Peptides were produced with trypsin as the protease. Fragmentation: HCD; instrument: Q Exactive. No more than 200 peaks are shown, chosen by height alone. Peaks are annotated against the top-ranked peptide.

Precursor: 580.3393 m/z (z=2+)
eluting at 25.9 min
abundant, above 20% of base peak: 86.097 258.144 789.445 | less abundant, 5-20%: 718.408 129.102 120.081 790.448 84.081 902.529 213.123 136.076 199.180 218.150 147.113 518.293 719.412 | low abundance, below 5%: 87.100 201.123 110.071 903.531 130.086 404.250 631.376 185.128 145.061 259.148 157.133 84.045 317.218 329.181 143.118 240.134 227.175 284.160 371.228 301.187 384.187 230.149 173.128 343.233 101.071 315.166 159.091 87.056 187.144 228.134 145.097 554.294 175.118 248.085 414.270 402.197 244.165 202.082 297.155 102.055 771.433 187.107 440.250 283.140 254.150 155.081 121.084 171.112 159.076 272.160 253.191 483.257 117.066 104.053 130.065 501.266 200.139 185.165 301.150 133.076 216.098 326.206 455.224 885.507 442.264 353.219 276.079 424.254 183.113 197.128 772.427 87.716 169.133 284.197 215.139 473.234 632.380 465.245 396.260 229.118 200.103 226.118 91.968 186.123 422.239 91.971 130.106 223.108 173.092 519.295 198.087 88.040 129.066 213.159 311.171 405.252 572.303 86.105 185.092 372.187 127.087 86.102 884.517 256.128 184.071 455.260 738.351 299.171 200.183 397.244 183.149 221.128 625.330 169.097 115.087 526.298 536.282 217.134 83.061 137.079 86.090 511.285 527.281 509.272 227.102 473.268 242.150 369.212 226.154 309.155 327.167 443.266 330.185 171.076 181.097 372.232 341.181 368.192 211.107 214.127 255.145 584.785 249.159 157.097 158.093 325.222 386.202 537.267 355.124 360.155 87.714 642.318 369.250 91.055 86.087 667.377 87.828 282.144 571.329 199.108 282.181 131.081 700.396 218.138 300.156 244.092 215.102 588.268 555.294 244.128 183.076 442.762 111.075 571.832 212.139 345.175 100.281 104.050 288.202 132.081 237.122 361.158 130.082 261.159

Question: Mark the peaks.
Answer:
y1 +K	147.11
y2 +A	218.15
y3 +V	317.22
y4 +S	404.25
y5 +N	518.29
y6 +L	631.38
y7 +S	718.41
y8 +A	789.45
y9 +L	902.53
b2 +SG	145.06
b3 +L	258.14
b4 +L	371.23
b5 +A	442.26
y1-H2O	129.10
y1-NH3	130.09
y2-H2O	200.14
y2-NH3	201.12
y5-NH3	501.27
y7-H2O	700.40
y8-H2O	771.43
y9-H2O	884.52
y9-NH3	885.51
b3-H2O	240.13
b4-H2O	353.22
b5-H2O	424.25
b6-H2O	511.29
a2	117.07
a3	230.15
a4	343.23
a5	414.27
parent-H2O++	571.33
int AS-CO	131.08
int GL-CO	143.12
int LA-CO	157.13
int AS	159.08
int SV-H2O	169.10
int GL	171.11
int NS-H2O	184.07
int LA	185.13
int SV	187.11
int LL-CO	199.18
int NS	202.08
int LL	227.18
int LN	228.13
int LAS-H2O	254.15
int LAS	272.16
int NSV-H2O	283.14
int GLL	284.20
int SLN-H2O	297.16
int NSV	301.15
int SLN	315.17
int NSVA	372.19
int ASLN	386.20
int SLNS	402.20
immonium K-NH3	84.08
immonium L/I	86.10
immonium N	87.06
int LL-CO isotope	200.18
b3 isotope	259.15
b4 isotope	372.23
y4 isotope	405.25
b5 isotope	443.27
y5 isotope	519.30
parent-H2O++ isotope	571.83
y6 isotope	632.38
y7 isotope	719.41
y8 isotope	790.45
y9 isotope	903.53

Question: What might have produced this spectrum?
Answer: SGLLASLNSVAK 99%

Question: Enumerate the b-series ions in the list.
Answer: b2, b3, b4 and b5.

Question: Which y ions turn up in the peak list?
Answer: y1, y2, y3, y4, y5, y6, y7, y8 and y9.

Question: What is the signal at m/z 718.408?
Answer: Peak m/z 718.408 -> y7: the last 7 residues (SLNSVAK), charge 1+.